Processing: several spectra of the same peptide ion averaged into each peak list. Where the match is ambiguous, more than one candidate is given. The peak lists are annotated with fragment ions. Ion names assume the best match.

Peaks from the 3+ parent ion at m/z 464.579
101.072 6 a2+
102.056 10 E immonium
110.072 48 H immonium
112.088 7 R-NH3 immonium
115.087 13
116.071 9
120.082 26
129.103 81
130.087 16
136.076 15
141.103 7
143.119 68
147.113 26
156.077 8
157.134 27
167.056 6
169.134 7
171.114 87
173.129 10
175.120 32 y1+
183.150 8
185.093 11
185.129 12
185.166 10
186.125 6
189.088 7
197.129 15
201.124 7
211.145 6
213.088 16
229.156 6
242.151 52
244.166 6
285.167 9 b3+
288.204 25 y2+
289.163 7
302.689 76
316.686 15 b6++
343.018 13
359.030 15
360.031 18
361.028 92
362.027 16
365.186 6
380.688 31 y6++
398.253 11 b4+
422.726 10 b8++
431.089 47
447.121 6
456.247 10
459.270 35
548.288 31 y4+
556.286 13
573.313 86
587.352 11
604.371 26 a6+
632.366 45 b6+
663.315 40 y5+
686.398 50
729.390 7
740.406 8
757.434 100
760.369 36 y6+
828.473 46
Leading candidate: AGRLPHPDMEIR (0.99)
Share of listed intensity explained: 24%
Bond coverage: 7 of 11
From protein: Protein SopA (sopA, P62556)

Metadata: Species: Escherichia coli. Dissociation method: HCD.